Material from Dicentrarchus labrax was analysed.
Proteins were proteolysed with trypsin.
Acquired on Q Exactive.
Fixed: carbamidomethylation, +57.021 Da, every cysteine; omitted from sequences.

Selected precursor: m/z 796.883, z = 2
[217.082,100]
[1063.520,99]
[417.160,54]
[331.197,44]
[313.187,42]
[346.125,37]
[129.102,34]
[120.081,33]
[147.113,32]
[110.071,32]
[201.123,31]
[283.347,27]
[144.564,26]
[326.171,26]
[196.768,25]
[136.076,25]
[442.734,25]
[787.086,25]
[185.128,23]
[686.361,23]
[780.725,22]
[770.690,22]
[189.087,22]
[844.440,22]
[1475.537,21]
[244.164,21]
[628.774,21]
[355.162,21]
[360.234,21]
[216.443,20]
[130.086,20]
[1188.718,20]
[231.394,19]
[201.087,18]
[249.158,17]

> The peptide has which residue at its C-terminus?
That is lysine (K).

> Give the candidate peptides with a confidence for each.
{"SEEAIYDVAFHPSK": "confident"}

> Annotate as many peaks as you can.
110.071 → imm H
120.081 → imm F
129.102 → y1-H2O+
130.086 → y1-NH3+
136.076 → imm Y
147.113 → y1+
185.128 → internal AI
189.087 → a2+
201.087 → internal EA
217.082 → b2+
313.187 → y3-H2O+
331.197 → y3+
346.125 → b3+
417.160 → b4+
686.361 → y6+
1063.520 → y9+

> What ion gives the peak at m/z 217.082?
m/z 217.082 represents b2+, namely the first 2 residues (SE), charge 1+.

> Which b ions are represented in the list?
b2, b3 and b4.

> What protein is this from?
Striatin-3 (A0A8P4KKM2), residues 699 to 712.

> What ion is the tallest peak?
For m/z 217.082, the assignment is b2+: the first 2 residues (SE), charge 1+.